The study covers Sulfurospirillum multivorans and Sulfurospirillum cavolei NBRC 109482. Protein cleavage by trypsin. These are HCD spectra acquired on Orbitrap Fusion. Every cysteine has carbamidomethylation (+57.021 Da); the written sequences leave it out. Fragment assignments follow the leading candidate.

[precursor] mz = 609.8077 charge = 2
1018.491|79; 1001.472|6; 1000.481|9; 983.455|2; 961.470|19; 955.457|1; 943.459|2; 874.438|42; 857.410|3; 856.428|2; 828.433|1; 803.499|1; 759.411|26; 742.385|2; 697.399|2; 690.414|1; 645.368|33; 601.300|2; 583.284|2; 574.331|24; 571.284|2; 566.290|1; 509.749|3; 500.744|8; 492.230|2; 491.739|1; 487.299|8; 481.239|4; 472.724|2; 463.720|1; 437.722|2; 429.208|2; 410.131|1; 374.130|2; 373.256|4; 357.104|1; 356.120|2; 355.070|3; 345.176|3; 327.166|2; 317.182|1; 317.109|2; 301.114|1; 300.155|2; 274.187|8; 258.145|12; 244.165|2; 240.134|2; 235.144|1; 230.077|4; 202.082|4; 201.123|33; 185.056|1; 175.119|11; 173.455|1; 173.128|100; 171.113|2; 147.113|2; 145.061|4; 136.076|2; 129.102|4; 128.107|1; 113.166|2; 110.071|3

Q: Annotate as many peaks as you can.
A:
| m/z | ion |
|---|---|
| 175.119 | y1 +R |
| 274.187 | y2 +V |
| 373.256 | y3 +V |
| 487.299 | y4 +N |
| 574.331 | y5 +S |
| 645.368 | y6 +A |
| 759.411 | y7 +N |
| 874.438 | y8 +N[Deamidated] |
| 437.722 | y8 2+ |
| 961.470 | y9 +S |
| 481.239 | y9 2+ |
| 1018.491 | y10 +G |
| 509.749 | y10 2+ |
| 566.290 | y11 2+ +L |
| 201.123 | b2 +SL |
| 258.145 | b3 +G |
| 345.176 | b4 +S |
| 742.385 | y7-NH3 |
| 856.428 | y8-H2O |
| 857.410 | y8-NH3 |
| 429.208 | y8-NH3 2+ |
| 943.459 | y9-H2O |
| 472.724 | y9-NH3 2+ |
| 1000.481 | y10-H2O |
| 1001.472 | y10-NH3 |
| 500.744 | y10-H2O 2+ |
| 240.134 | b3-H2O |
| 327.166 | b4-H2O |
| 173.128 | a2 |
| 317.182 | a4 |
| 601.300 | precursor-NH3 2+ |
| 145.061 | int GS |
| 171.113 | int LG |
| 202.082 | int SN |
| 230.077 | int N[Deamidated]N |
| 301.114 | int N[Deamidated]NA |
| 317.109 | int SN[Deamidated]N |
| 374.130 | int GSN[Deamidated]N |

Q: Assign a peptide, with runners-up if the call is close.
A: SLGSN[Deamidated]NASNVVR [99%]

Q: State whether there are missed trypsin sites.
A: Zero missed sites.